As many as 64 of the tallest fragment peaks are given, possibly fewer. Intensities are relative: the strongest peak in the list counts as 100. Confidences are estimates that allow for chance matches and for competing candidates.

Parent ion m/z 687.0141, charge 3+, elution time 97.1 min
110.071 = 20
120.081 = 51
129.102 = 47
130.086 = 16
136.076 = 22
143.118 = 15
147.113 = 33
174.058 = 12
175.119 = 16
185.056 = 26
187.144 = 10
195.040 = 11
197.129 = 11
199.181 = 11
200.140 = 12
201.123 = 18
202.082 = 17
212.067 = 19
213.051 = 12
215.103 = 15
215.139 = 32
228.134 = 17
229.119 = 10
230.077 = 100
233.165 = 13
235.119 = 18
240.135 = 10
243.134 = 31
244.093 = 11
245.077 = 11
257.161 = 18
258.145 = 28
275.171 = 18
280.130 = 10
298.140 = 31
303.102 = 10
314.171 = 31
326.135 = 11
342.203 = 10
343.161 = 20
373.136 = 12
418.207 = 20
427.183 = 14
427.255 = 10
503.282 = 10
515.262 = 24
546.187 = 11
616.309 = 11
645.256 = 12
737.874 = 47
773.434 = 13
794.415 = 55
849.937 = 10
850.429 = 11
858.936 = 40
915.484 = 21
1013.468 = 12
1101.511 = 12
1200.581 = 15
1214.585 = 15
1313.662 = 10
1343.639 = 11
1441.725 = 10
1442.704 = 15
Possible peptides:
- DNLELTEELERVDEVQK: confident, 99%
PTMs: none
Chemical formula: C86H143N23O35
Calculated mass: 2058.0117 Da
Precursor error: +4.3 ppm
Bonds covered: 8 of 16
Protein: Oxygen-regulated protein 1 (RP1, F1N1W1)
Location: 1324-1340
Organism: Bos taurus
Precursor neutral mass: 2058.020 Da
Stretches of unproven order: D1-N2, T6-V12, E14-V15
Peak identities: b2 (230.077), y13²⁺ (794.415), y12²⁺ (737.874), y1-H2O (129.102), y14²⁺ (858.936), y1 (147.113), y2-NH3 (258.145), y15²⁺ (915.484), b3 (343.161), b2-H2O (212.067), y2 (275.171), y2-H2O (257.161), a2 (202.082), y1-NH3 (130.086), b2-NH3 (213.051), y14-NH3²⁺ (850.429), b3-NH3 (326.135), b12 (1441.725), y14-H2O²⁺ (849.937), y4 (503.282)

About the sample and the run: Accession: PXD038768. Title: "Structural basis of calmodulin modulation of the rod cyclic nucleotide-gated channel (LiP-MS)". The sample comes from Bos taurus. The sample: material: rod outer segment membranes. Protein digestion was performed with trypsin. Instrument = Orbitrap Exploris 480; fragmentation = HCD.